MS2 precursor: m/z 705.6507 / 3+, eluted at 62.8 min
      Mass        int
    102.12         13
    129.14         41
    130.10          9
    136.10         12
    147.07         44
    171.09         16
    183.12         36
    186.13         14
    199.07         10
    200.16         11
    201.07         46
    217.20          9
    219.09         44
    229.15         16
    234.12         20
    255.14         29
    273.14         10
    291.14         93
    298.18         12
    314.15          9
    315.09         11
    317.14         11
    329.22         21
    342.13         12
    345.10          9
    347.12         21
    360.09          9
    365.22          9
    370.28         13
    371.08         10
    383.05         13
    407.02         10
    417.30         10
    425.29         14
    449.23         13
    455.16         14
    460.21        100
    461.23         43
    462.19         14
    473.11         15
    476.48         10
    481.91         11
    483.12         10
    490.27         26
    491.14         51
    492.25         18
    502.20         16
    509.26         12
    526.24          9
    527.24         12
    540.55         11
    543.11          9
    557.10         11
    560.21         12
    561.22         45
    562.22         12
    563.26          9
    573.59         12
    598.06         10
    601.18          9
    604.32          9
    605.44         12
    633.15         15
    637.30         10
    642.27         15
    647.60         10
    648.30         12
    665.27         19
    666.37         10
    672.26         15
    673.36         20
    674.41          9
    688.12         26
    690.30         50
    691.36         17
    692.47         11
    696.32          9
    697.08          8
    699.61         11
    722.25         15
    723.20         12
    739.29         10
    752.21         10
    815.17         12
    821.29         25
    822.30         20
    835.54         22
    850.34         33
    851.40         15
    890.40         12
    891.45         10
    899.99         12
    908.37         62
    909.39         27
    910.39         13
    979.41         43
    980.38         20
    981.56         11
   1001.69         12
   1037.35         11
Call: KVNC(+57.02)YGQEVESMETPESK
Chance of being right: 0.99
Mods: carbamidomethylation on C4 | Matched intensity: 41% | Backbone bonds with an ion: 14 of 17 | Protein: Zinc finger and BTB domain-containing protein 14 (Zbtb14, Q08376) | Location: 212-229
Annotation: 129.14 y1-H2O+ | 136.10 Y immonium | 147.07 y1+ | 200.16 a2+ | 234.12 y2+ | 314.15 a3+ | 342.13 b3+ | 345.10 y3-H2O+ | 460.21 y4+ | 490.27 b8++ | 502.20 b4+ | 561.22 y5+ | 562.22 y5+ isotope | 604.32 b10++ | 633.15 y11++ | 637.30 a5+ | 665.27 b5+ | 666.37 b5+ isotope | 672.26 y6-H2O+ | 690.30 y6+ | 691.36 y6+ isotope | 722.25 b6+ | 821.29 y7+ | 850.34 b7+ | 851.40 b7+ isotope | 890.40 y8-H2O+ | 908.37 y8+ | 909.39 y8+ isotope | 979.41 b8+ | 980.38 b8+ isotope | 1037.35 y9+

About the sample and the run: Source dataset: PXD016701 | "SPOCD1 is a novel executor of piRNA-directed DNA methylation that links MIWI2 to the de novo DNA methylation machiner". Material from Mus musculus was analysed. Conditions of this sample: material: foetal testis; time: embryonic day 16.5; genotype: Spocd1 HA-tagged (Spocd1HA/+); treatment: benzonase; extract: anti-HA immunoprecipitation. Peptides were generated by digestion with trypsin. Mass spectrometer: Orbitrap Fusion Lumos. Fragmentation method: HCD. Expect fragment mass errors of up to 0.5 m/z.